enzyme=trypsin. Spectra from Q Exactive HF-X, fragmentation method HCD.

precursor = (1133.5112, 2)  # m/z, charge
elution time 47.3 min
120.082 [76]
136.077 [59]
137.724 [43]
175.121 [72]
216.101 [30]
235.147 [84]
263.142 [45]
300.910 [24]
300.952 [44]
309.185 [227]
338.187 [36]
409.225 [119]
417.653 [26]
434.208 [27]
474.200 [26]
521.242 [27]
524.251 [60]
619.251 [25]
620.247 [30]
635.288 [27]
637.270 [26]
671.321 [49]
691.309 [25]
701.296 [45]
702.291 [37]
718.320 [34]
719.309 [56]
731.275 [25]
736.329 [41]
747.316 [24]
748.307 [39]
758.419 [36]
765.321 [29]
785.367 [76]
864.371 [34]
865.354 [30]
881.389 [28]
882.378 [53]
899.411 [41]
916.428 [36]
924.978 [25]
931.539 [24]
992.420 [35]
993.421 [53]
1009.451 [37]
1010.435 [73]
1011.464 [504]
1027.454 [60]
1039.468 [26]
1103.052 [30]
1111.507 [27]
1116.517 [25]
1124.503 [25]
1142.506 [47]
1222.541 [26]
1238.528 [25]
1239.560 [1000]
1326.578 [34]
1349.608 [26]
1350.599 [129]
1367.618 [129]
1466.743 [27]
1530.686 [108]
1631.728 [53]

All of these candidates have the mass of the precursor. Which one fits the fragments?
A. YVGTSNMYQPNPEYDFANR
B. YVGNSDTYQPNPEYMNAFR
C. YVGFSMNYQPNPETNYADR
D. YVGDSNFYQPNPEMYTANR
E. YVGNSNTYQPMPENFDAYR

The answer is YVGNSNTYQPMPENFDAYR, option E. Matched b and y ions per candidate: 6 for A, 5 for B, 3 for C, 2 for D and 19 for E.

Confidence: 0.99
Assigned peaks:
m/z 120.082: immonium F
m/z 136.077: immonium Y
m/z 175.121: y1
m/z 216.101: internal NT
m/z 235.147: a2
m/z 263.142: b2
m/z 338.187: y2
m/z 409.225: y3
m/z 434.208: b4
m/z 521.242: b5
m/z 524.251: y4
m/z 635.288: b6
m/z 671.321: y5
m/z 718.320: b7-H2O
m/z 719.309: b7-NH3
m/z 736.329: b7
m/z 785.367: y6
m/z 881.389: b8-H2O
m/z 882.378: b8-NH3
m/z 899.411: b8
m/z 1009.451: b9-H2O
m/z 1010.435: b9-NH3
m/z 1011.464: y8
m/z 1027.454: b9
m/z 1124.503: b10
m/z 1142.506: y9
m/z 1222.541: y10-NH3
m/z 1238.528: b11-NH3
m/z 1239.560: y10
m/z 1349.608: y11-H2O
m/z 1350.599: y11-NH3
m/z 1367.618: y11
m/z 1530.686: y12
m/z 1631.728: y13